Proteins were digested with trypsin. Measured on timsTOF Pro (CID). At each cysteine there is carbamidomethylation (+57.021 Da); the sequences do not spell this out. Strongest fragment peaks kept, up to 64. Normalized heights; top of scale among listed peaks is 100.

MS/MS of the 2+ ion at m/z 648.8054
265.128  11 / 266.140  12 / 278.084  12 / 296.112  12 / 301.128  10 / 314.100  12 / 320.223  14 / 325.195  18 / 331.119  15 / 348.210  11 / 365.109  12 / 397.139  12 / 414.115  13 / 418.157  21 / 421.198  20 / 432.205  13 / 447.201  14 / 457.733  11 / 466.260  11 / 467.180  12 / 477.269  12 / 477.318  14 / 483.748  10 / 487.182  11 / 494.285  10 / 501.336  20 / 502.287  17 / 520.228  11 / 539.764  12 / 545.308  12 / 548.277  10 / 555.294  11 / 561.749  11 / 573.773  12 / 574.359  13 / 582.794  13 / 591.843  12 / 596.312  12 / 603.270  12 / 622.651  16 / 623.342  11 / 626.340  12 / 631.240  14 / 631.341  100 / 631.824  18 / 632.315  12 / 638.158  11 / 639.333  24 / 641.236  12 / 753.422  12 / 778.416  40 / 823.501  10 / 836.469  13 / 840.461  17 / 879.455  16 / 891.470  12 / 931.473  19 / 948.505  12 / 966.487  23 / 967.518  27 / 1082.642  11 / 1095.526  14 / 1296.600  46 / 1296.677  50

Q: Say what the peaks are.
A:
421.198: y3 +HQH
631.341: y5 +PL
778.416: y6 +F
879.455: y7 +T
966.487: y8 +S
483.748: y8++
1095.526: y9 +E
548.277: y9++
418.157: b4
539.764: y9-NH3++
314.100: b3-NH3
1296.600: precursor

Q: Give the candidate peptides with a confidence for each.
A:
1. NSESTFPLHQH (prob. 0.99)

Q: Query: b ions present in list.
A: b4.

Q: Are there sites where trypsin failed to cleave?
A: None were missed.

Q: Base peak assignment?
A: The peak at m/z 631.341 comes from y5, that is, the last 5 residues (PLHQH), charge 1+.